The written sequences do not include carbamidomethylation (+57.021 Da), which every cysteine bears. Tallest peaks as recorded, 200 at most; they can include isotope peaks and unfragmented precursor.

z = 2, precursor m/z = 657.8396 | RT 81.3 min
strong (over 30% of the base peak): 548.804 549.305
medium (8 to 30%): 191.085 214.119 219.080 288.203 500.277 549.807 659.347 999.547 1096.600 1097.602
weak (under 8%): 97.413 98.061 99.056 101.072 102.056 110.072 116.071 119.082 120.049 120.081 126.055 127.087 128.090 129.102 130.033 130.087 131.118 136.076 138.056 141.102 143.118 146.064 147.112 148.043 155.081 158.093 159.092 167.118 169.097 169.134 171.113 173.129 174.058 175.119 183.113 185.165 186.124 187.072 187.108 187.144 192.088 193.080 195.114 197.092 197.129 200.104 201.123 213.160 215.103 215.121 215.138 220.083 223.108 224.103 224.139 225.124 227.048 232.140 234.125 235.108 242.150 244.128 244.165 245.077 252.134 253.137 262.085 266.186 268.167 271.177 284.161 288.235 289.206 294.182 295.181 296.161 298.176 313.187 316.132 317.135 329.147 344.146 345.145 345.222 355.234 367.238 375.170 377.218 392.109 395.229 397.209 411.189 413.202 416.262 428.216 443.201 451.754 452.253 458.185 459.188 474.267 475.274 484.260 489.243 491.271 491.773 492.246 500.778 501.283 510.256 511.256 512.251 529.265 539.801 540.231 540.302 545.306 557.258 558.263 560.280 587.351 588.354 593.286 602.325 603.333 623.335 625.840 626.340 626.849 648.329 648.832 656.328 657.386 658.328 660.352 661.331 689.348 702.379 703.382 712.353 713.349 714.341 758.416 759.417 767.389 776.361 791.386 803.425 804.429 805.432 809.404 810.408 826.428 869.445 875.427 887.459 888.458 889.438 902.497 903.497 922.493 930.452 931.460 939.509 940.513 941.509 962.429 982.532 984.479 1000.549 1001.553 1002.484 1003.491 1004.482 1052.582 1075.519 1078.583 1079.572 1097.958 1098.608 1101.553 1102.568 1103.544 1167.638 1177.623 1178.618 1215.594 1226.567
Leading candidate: M(+15.99)APPVTDLGELR (0.99)
Modified residues: oxidation on M1
Chemical formula: C56H95N15O19S
Precursor error: -0.2 ppm
Intensity explained: 70%
Measured neutral mass: 1313.665 Da
Peak assignments: Imm-E = 102.056, a1 = 120.049, int AP-CO = 141.102, int LG-CO = 143.118, b2-CH4SO = 155.081, y1-NH3 = 158.093, int PP-CO = 167.118, int AP = 169.097, int PV-CO = 169.134, int LG = 171.113, int VT-CO = 173.129, y1 = 175.119, int VT-H2O = 183.113, int GE = 187.072, a2 = 191.085, a2 isotope = 192.088, int PP = 195.114, int PV = 197.129, int VT = 201.123, b2 = 219.080, b2 isotope = 220.083, b3-CH4SO = 252.134, b3-CH4SO isotope = 253.137, y2-NH3 = 271.177, y2 = 288.203, y2 isotope = 289.206, int PPV = 294.182, int PVT = 298.176, b3 = 316.132, b3 isotope = 317.135, int PPVT = 395.229, int PVTD = 413.202, y8 2+ = 451.754, y4 = 474.267, y4 isotope = 475.274, a5 = 484.260, y9-H2O 2+ = 491.271, y9-H2O 2+ isotope = 491.773, y9 2+ = 500.277, y9 2+ isotope = 500.778, y9 2+ 2nd isotope = 501.283, int PPVTD = 510.256, int PPVTD isotope = 511.256, b5 = 512.251, y10-H2O 2+ = 539.801, y10-H2O 2+ isotope = 540.302, y10 2+ = 548.804, b6-CH4SO = 549.305, y5 = 587.351, y5 isotope = 588.354, precursor-CH4SO 2+ = 625.840, precursor-CH4SO 2+ isotope = 626.340, precursor-H2O 2+ = 648.832, y6 = 702.379, y6 isotope = 703.382, y7 = 803.425, y7 isotope = 804.429, y7 2nd isotope = 805.432, y8 = 902.497, y8 isotope = 903.497, y9 = 999.547, y9 isotope = 1000.549, y9 2nd isotope = 1001.553, y10-H2O = 1078.583, y10-NH3 = 1079.572, y10 = 1096.600, y10 isotope = 1097.602, y10 2nd isotope = 1098.608, y11 = 1167.638

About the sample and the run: The sample was taken from Homo sapiens. Cultured erythroid cells from cord blood progenitors sampled over days of differentiation; protein digestion with strong cation exchange fractionation into 4 fractions; LC-MS/MS on Q Exactive, label-free quantification. The spectra were recorded with HCD fragmentation.